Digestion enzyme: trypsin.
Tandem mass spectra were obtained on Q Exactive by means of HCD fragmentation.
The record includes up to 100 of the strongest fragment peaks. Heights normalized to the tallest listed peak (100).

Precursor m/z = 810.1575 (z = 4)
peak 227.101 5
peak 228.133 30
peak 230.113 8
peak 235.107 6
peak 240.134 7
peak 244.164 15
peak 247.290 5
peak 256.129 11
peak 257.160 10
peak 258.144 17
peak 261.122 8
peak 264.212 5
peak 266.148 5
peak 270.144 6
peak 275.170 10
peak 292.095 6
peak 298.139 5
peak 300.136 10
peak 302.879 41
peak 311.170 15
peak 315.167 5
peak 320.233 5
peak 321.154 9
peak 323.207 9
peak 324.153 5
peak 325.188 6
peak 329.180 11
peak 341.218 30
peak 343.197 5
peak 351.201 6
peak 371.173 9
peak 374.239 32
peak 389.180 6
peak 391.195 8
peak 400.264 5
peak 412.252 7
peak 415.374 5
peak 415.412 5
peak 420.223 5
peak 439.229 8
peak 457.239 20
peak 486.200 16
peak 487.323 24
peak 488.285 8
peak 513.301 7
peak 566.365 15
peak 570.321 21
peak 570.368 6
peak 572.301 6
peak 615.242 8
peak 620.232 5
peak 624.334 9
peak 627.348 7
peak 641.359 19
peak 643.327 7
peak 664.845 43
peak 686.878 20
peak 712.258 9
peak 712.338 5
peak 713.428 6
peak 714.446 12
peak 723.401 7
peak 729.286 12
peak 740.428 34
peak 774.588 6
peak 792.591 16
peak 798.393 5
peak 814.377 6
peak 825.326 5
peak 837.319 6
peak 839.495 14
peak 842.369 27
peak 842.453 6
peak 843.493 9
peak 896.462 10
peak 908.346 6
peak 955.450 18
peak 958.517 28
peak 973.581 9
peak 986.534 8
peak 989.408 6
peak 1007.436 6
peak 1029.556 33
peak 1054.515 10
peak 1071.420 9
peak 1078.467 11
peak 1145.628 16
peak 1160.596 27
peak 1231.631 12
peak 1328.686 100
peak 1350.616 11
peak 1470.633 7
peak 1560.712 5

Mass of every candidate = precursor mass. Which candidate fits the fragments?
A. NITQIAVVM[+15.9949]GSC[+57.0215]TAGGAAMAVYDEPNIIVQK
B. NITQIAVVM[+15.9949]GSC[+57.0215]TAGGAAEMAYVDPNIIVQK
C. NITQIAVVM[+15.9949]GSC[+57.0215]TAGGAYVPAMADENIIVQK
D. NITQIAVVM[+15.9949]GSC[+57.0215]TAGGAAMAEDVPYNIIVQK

NITQIAVVM[+15.9949]GSC[+57.0215]TAGGAYVPAMADENIIVQK (C). Ion matches (b and y): 14 for A, 15 for B, 21 for C and 14 for D.

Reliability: 0.90
Annotation:
m/z 228.133: b2
m/z 230.113: int. TQ
m/z 235.107: int. AY
m/z 244.164: y4(2+)
m/z 257.160: y2-H2O
m/z 258.144: y2-NH3
m/z 275.170: y2
m/z 292.095: int. M[+15.9949]GS
m/z 300.136: int. PAM
m/z 311.170: b3-H2O
m/z 325.188: int. ITQ-H2O
m/z 329.180: b3
m/z 341.218: int. NII
m/z 343.197: int. ITQ
m/z 371.173: int. PAMA
m/z 374.239: y3
m/z 391.195: int. GAYV
m/z 412.252: int. QIAV
m/z 439.229: b4-H2O
m/z 457.239: b4
m/z 486.200: int. PAMAD
m/z 487.323: y4
m/z 570.321: b5
m/z 615.242: int. PAMADE
m/z 624.334: b6-NH3
m/z 641.359: b6
m/z 664.845: y12(2+)
m/z 714.446: y6
m/z 723.401: b7-NH3
m/z 740.428: b7
m/z 839.495: b8
m/z 843.493: y7
m/z 958.517: y8
m/z 986.534: b9
m/z 1029.556: y9
m/z 1054.515: y20(2+)
m/z 1160.596: y10
m/z 1231.631: y11
m/z 1328.686: y12